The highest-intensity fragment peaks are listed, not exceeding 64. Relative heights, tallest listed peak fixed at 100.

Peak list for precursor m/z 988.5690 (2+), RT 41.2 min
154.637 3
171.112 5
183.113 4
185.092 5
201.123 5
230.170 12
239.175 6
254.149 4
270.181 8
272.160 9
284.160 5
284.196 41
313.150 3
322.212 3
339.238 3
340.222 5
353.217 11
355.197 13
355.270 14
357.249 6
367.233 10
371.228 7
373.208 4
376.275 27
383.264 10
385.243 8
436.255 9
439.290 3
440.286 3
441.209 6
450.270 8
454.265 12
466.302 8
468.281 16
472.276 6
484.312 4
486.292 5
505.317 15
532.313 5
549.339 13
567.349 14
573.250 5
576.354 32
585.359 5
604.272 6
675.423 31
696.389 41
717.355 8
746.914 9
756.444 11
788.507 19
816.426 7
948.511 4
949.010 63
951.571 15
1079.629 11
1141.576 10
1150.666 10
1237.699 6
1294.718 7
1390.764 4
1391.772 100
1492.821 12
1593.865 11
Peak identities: 376.275 -> y1+, 505.317 -> y2+, 576.354 -> y3+, 675.423 -> y4+, 788.507 -> y5+, 951.571 -> y6+, 1079.629 -> y7+, 1150.666 -> y8+, 1237.699 -> y9+, 1294.718 -> y10+, 1391.772 -> y11+, 696.389 -> y11++, 1492.821 -> y12+, 746.914 -> y12++, 1593.865 -> y13+, 171.112 -> b2+, 284.196 -> b3+, 383.264 -> b4+, 484.312 -> b5+, 585.359 -> b6+, 466.302 -> b5-H2O+, 567.349 -> b6-H2O+, 355.270 -> a4+, 183.113 -> int. VT-H2O, 201.123 -> int. VT, 270.181 -> int. GIV, 313.150 -> int. PGSA, 371.228 -> int. GIVT, 441.209 -> int. PGSAQ, 604.272 -> int. PGSAQY, 230.170 -> intact tag
Peptide matches: {"LGIVTTPGSAQYIVAEK(+229.16)": "99%"}
Mods: a TMT 6/10/11-plex tag on K17
Error: +2.1 ppm
Bond coverage: 15 of 16
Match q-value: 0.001
Measured neutral mass: 1975.123 Da
Order not shown by the fragments: L1-G2

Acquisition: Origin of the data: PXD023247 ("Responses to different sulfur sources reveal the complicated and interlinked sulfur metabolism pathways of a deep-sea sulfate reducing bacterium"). The biological material was derived from Oceanidesulfovibrio marinus. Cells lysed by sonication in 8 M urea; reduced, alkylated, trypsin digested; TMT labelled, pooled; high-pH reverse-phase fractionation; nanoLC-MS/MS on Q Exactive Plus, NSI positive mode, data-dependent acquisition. The sample: run type: fraction series; strain: CS1; material: cells. Cleaved with trypsin. Instrument = Q Exactive Plus; fragmentation = HCD.